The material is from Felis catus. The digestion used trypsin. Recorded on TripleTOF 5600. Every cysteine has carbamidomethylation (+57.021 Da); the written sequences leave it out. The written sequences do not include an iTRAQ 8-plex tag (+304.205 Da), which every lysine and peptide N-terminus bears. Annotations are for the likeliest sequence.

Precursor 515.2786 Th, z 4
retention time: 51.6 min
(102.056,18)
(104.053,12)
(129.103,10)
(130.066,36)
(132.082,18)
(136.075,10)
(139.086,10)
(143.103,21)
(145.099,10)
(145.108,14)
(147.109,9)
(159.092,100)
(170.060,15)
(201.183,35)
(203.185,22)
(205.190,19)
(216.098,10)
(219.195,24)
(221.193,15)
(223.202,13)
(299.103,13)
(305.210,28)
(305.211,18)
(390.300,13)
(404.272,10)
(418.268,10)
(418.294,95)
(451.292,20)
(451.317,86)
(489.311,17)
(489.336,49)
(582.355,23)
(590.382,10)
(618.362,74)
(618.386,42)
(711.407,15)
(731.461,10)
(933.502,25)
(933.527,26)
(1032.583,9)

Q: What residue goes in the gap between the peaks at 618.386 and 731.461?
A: That is a gap of 113.075, so it matches leucine or isoleucine (L/I) (residue mass 113.084).

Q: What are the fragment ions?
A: y1 451.317, y2 582.355, y3 711.407, b1 418.294, b2 489.336, b3 618.386, b4 731.461, b6 933.527, b7 1032.583, a1 390.300, a3 590.382, imm(E) 102.056, imm(M) 104.053, imm(W) 159.092, whole tag 305.211

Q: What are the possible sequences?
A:
1) LAEISDVWEEMK, probability 0.99

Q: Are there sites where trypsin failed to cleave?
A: None were missed.

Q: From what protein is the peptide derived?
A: Spectrin beta chain (SPTBN1, A0ABI7VQT8), residues 1037 to 1048.

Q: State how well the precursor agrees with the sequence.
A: With a calculated m/z of 515.2814, the error comes to -5.4 ppm.